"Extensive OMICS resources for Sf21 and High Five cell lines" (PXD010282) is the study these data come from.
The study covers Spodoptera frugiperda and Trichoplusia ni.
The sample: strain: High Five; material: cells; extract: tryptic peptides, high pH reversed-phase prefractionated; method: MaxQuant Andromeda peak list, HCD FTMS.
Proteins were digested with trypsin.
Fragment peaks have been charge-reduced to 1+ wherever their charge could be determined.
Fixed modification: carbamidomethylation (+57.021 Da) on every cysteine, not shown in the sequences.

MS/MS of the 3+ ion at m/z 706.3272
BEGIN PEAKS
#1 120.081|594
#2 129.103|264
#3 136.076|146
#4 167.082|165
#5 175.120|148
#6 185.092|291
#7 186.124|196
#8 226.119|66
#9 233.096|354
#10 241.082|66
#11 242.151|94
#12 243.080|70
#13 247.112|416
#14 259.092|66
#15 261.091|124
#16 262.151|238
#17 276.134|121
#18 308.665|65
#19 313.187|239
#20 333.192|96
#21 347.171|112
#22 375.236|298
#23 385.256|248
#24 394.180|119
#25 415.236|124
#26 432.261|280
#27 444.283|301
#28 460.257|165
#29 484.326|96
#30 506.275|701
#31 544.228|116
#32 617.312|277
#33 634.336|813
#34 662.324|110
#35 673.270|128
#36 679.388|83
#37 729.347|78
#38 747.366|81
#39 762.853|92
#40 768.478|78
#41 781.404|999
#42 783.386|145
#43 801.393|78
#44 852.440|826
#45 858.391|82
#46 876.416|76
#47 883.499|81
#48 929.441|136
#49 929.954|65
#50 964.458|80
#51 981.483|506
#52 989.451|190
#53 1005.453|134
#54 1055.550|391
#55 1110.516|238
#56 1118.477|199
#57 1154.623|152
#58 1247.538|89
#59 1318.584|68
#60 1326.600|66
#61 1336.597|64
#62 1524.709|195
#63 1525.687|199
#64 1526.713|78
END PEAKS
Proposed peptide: EMFGKPTSEEEAFQMLSR - firm, 99%
Elemental formula: C91H141N23O31S2
Calculated mass: 2115.9605 Da
Mass error: -0.4 ppm
Explained intensity: 59%
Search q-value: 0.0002
Protein: Uncharacterized protein LOC113493066 (LOC113493066, A0A7E5VEI3)
Species: Trichoplusia ni
Measured neutral mass: 2115.960 Da
Order not fixed by the main ion series: E1-M2, F3-K5, P6-T7, S8-E9
Annotated peaks:
BEGIN PEAKS
#1 120.081|594 immonium F
#2 129.103|264 ?
#3 136.076|146 ?
#4 167.082|165 ?
#5 175.120|148 y1
#6 185.092|291 ?
#7 186.124|196 int GK
#8 226.119|66 ?
#9 233.096|354 a2
#10 241.082|66 int EE-H2O
#11 242.151|94 ?
#12 243.080|70 b2-H2O
#13 247.112|416 ?
#14 259.092|66 int EE
#15 261.091|124 b2
#16 262.151|238 y2
#17 276.134|121 int FQ
#18 308.665|65 y5-H2O^2+
#19 313.187|239 ?
#20 333.192|96 int FGK
#21 347.171|112 int AFQ
#22 375.236|298 y3
#23 385.256|248 ?
#24 394.180|119 ?
#25 415.236|124 ?
#26 432.261|280 ?
#27 444.283|301 ?
#28 460.257|165 ?
#29 484.326|96 ?
#30 506.275|701 y4
#31 544.228|116 int PTSEE
#32 617.312|277 y5-NH3
#33 634.336|813 y5
#34 662.324|110 ?
#35 673.270|128 int PTSEEE
#36 679.388|83 ?
#37 729.347|78 ?
#38 747.366|81 ?
#39 762.853|92 y13^2+
#40 768.478|78 ?
#41 781.404|999 y6
#42 783.386|145 ?
#43 801.393|78 ?
#44 852.440|826 y7
#45 858.391|82 ?
#46 876.416|76 ?
#47 883.499|81 ?
#48 929.441|136 ?
#49 929.954|65 ?
#50 964.458|80 y8-NH3
#51 981.483|506 y8
#52 989.451|190 ?
#53 1005.453|134 ?
#54 1055.550|391 ?
#55 1110.516|238 y9
#56 1118.477|199 b10-H2O
#57 1154.623|152 ?
#58 1247.538|89 b11-H2O
#59 1318.584|68 ?
#60 1326.600|66 y11
#61 1336.597|64 ?
#62 1524.709|195 y13
#63 1525.687|199 ?
#64 1526.713|78 ?
END PEAKS